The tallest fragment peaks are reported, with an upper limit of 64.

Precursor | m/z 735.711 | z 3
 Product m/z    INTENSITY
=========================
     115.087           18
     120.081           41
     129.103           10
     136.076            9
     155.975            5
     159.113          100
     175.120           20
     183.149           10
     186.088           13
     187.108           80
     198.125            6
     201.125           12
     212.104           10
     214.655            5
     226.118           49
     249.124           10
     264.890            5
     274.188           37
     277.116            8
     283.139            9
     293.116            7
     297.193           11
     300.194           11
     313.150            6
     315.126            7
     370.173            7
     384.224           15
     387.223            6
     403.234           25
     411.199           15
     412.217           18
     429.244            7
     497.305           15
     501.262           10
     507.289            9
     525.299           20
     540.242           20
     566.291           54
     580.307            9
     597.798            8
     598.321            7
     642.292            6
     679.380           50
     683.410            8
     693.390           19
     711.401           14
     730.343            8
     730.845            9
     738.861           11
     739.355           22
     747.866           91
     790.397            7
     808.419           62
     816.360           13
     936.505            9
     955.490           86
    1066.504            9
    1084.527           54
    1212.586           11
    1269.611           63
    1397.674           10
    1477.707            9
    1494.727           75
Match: SVLSGGPLPQGQEFELYEVR 99%
Chemical formula: C99H153N25O32
Monoisotopic mass: 2204.1113 Da
Explained intensity: 84%
Bond coverage: 17 of 19
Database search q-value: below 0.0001
Organism: Mus musculus
Observed mass: 2204.111 Da
Order not shown by the fragments: S1-V2
Assignments:
a2	159.11
y12++	747.87
y7	955.49
b2	187.11
y12	1494.73
y10	1269.61
y6	808.42
y8	1084.53
y4	566.29
y5	679.38
PQ internal	226.12
imm F	120.08
y2	274.19
y3	403.23
y12-NH3++	739.36
PQGQE internal	540.24
y1	175.12
b8-H2O	693.39
PQGQ internal	411.20
b8	711.40
QG internal	186.09
LS internal	201.13
b3	300.19
y12-H2O++	738.86
y9	1212.59
b6	501.26
y11	1397.67
GGP internal	212.10
PQG internal	283.14
b7-H2O	580.31
b10	936.51
y8-H2O	1066.50
y12-NH3	1477.71
imm Y	136.08
y9-H2O++	597.80
a8	683.41
b7	598.32
y6-H2O	790.40
YE internal	293.12
PQ-CO internal	198.13
b4	387.22

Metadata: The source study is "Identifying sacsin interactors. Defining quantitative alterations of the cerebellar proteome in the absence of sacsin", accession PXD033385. Species in the dataset: Homo sapiens and Mus musculus. The protease used was trypsin. Method used for fragmentation: HCD.